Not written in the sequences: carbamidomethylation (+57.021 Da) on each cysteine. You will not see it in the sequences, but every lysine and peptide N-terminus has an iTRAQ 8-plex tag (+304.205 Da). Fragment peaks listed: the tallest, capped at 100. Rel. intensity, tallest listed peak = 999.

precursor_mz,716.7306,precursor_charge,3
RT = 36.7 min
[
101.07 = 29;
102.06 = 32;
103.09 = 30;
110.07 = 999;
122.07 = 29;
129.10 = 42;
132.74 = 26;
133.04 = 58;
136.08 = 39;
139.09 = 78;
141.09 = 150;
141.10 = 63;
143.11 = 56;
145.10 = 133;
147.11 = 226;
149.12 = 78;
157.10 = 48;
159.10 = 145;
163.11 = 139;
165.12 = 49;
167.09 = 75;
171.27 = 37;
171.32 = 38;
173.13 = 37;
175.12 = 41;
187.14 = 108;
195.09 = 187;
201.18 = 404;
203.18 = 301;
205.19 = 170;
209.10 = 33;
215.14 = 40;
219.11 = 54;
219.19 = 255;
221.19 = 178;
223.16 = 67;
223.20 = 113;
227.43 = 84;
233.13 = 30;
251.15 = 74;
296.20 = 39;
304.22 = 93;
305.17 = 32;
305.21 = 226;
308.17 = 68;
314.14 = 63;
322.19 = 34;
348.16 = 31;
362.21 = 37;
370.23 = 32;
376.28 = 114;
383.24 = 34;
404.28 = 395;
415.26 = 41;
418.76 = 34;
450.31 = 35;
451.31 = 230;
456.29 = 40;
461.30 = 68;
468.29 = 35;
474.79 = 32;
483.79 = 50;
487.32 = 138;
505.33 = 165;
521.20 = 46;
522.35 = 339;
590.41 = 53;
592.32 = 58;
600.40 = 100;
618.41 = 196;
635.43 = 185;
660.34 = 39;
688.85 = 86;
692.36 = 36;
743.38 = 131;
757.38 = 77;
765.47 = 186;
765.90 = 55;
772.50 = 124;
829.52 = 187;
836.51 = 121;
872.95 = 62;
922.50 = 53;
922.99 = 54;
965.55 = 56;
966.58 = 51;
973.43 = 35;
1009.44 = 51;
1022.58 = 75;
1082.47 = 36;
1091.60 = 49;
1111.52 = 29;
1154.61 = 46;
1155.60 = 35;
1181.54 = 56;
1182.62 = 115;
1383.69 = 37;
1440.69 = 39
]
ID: VTIFAEGCHGHLAK - almost certain, 99%
Mods: only the fixed ones; Calculated mass: 2147.1771 Da; Explained intensity: 54%; Bond coverage: 13 of 13; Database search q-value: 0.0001; From protein: Electron transfer flavoprotein-ubiquinone oxidoreductase (ETFDH, A0A452FRH5); Residues: 241-254; Measured neutral mass: 2147.170 Da; Order not shown by the fragments: none
Identified fragments: 102.06 imm(E), 110.07 imm(H), 133.04 imm(C(cam)), 167.09 internal HG-CO, 187.14 internal TI-CO, 195.09 internal HG, 215.14 internal TI, 219.11 internal FA, 223.16 internal HL-CO, 251.15 internal HL, 308.17 internal GHL, 322.19 internal HLA, 348.16 internal FAE, 376.28 a1, 404.28 b1, 415.26 y5++, 451.31 y1, 483.79 y6++, 487.32 b2-H2O, 505.33 b2, 522.35 y2, 590.41 a3, 592.32 y8++, 600.40 b3-H2O, 618.41 b3, 635.43 y3, 660.34 b9++, 688.85 b10++, 692.36 y10++, 757.38 b11++, 765.47 b4, 765.90 y11++, 772.50 y4, 829.52 y5, 836.51 b5, 872.95 y13++, 965.55 b6, 966.58 y6, 1022.58 b7, 1154.61 a8, 1182.62 b8, 1383.69 y10

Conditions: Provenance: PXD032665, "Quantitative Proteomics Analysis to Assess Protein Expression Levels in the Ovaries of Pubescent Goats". This sample is of Capra hircus origin. Proteolysis was carried out with trypsin. Instrument of acquisition: Q Exactive HF.